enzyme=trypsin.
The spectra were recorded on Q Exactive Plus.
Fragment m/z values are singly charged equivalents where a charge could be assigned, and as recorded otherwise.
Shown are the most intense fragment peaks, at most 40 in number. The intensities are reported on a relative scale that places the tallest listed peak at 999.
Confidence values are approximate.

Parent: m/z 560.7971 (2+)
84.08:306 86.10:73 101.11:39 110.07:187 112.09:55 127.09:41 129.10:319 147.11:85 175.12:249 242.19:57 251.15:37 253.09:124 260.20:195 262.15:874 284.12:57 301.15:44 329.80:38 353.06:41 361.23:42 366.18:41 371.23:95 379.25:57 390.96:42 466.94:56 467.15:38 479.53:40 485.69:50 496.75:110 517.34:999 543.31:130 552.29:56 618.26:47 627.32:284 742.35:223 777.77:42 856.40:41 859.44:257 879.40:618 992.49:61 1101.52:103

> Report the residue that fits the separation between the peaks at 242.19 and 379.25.
The spacing of 137.06 matches histidine (H), whose residue mass is 137.06.

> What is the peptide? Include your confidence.
KLHDHIDSR - 99%

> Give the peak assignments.
175.12 y1 +R; 262.15 y2 +S; 627.32 y5 +HID; 742.35 y6 +D; 879.40 y7 +H; 992.49 y8 +L; 496.75 y8++; 242.19 b2 +KL; 379.25 b3 +H; 859.44 b7; 361.23 b3-H2O; 101.11 a1; 552.29 precursor-NH3++; 251.15 int(LH); 253.09 int(HD); 366.18 int(LHD); 84.08 imm. K-NH3; 86.10 imm. L/I; 110.07 imm. H; 112.09 imm. R-NH3

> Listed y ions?
y1, y2, y5, y6, y7 and y8.

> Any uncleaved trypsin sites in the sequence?
Cleavage was missed after K1, for a total of 1.

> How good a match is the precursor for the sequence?
The mass error is +1.0 ppm, as the calculated m/z is 560.7965.